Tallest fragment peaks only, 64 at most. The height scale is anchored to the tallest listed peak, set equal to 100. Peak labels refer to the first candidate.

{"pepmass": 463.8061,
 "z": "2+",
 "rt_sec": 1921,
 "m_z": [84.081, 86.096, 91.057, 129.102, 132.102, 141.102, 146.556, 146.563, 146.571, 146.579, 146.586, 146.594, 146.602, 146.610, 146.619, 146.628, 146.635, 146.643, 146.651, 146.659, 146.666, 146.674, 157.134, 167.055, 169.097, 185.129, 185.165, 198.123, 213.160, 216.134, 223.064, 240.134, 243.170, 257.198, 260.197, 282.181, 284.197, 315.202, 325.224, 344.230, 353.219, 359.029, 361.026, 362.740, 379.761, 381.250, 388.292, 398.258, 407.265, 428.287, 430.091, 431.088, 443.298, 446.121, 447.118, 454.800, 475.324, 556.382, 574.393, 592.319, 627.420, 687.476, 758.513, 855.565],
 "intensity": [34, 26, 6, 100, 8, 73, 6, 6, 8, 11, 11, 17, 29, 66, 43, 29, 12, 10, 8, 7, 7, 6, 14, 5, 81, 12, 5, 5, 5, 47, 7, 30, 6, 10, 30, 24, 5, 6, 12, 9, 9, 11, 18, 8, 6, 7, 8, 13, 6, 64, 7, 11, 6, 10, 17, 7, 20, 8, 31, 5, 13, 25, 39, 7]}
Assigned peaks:
b2: 169.097
a2: 141.102
y8^2: 428.287
internal SK: 216.134
y7: 758.513
Imm-K-NH3: 84.081
y5: 574.393
y2: 260.197
b3: 240.134
Imm-L/I: 86.096
y6: 687.476
internal PAL: 282.181
y4: 475.324
internal AL-CO: 157.134
b8^2: 398.258
a4: 325.224
internal AL: 185.129
internal KK: 257.198
b4: 353.219
internal SKK: 344.230
y5-H2O: 556.382
y1: 132.102
y3: 388.292
y8: 855.565
internal PALV: 381.250
precursor-H2O^2: 454.800
internal VSK: 315.202
y7^2: 379.761
internal VSKK: 443.298
y2-NH3: 243.170
internal ALV: 284.197
internal SK-H2O: 198.123
internal LV: 213.160
internal LV-CO: 185.165
Assignment: APALVSKKL
ID confidence: 99%
PTMs: none
Molecular formula: C43H79N11O11
Calculated monoisotopic mass: 925.5961 Da
Precursor mass error: +1.7 ppm
Share of listed intensity explained: 58%
Bond coverage: 8 of 8
Precursor neutral mass: 925.598 Da
Order taken from the database: none

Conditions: The sample material stems from Homo sapiens. The study characterises the HLA class I immunopeptidome of an Ewing sarcoma cell line expressing HLA-A*02:01 to find presented epitopes of the tumour-associated antigen LOXHD1. Cells were analysed before and after interferon gamma exposure, and the eluted peptides were fractionated into pools before LC-MS. Conditions of this sample: run type: fraction series; strain: SK-N-MC expressing HLA-A*02:01; material: cells; health: Ewing sarcoma; treatment: interferon gamma; dose: 100 IU/mL; time: 24 h; extract: HLA class I peptides (bb7.2 immunoprecipitation); fraction: 5. The experiment did not involve protease digestion of the sample. The fragmentation method was HCD, and the measurements were made on Orbitrap Fusion.